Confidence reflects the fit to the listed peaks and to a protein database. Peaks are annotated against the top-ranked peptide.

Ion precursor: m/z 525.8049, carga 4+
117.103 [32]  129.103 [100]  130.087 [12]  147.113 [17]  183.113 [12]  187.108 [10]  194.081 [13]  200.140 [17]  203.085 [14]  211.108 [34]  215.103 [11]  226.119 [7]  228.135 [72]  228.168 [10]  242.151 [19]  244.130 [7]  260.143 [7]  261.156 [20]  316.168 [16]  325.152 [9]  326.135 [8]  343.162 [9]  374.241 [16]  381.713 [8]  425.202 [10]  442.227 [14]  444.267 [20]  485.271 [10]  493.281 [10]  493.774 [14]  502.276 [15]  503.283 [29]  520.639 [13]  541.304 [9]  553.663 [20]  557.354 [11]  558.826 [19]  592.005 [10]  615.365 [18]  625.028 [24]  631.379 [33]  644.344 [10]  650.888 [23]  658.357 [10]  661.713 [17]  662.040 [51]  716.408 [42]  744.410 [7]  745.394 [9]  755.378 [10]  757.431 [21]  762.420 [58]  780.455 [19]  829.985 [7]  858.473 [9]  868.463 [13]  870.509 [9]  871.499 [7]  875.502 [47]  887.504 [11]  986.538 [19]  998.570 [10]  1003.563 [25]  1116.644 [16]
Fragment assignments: {"y1": 147.113, "y2": 261.156, "y3": 374.241, "y4": 503.283, "y5": 631.379, "y6": 762.420, "y6^2+": 381.713, "y7": 875.502, "y8": 1003.563, "y9": 1116.644, "y9^2+": 558.826, "y10^2+": 615.365, "y11^2+": 650.888, "y12^2+": 716.408, "y13^2+": 780.455, "y13^3+": 520.639, "y14^2+": 829.985, "y14^3+": 553.663, "y15^2+": 887.504, "y15^3+": 592.005, "y16^3+": 625.028, "b2": 228.135, "b4": 442.227, "b5": 541.304, "y1-18": 129.103, "y1-17": 130.087, "y2-17": 244.130, "y4-18": 485.271, "y6-18": 744.410, "y6-17": 745.394, "y7-17": 858.473, "y8-17": 986.538, "y8-18^2+": 493.281, "y8-17^2+": 493.774, "b2-17": 211.108, "b4-17": 425.202, "a2": 200.140, "int(VD-28)": 187.108, "int(MA)": 203.085, "int(VD)": 215.103, "int(LQ)": 242.151, "int(KM)": 260.143, "int(MAI)": 316.168, "int(QVD)": 343.162, "int(KMAI)": 444.267}
Top candidate: VQVDVKMAILQIMKELNK
Probability correct: 99%
Calculated mass: 2099.1847 Da; Precursor error: +2.8 ppm; Intensity explained: 77%; Backbone bonds with an ion: 16 of 17; Protein: Transcription intermediary factor 1-beta (TRIM28, Q13263); Protein's organism: Homo sapiens; Precursor neutral mass: 2099.190 Da

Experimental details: Sample organism: Homo sapiens. The proteins were cleaved with trypsin. Fragmentation by HCD.